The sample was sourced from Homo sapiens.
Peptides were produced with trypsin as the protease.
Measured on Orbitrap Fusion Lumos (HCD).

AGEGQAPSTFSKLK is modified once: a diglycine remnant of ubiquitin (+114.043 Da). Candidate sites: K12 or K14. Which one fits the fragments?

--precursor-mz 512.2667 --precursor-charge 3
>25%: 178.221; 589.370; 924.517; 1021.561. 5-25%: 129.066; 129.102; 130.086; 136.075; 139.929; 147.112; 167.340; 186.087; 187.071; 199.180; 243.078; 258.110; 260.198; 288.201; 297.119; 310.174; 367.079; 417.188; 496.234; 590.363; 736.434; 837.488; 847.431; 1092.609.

The ion evidence from y(1) at 147.112 and y(2) at 260.198 matches a modified K12 and not a modification on K14. K12 is the site: AGEGQAPSTFSK(gg)LK.

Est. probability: 0.99
Peak labels: [(589.370, "y(4)"), (1021.561, "y(8)"), (924.517, "y(7)"), (736.434, "y(5)"), (147.112, "y(1)"), (129.066, "b(2)"), (129.102, "y(1)-H2O"), (186.087, "internal GQ"), (187.071, "internal GE"), (837.488, "y(6)"), (130.086, "y(1)-NH3"), (297.119, "b(4)-H2O"), (1092.609, "y(9)"), (260.198, "y(2)"), (258.110, "b(3)")]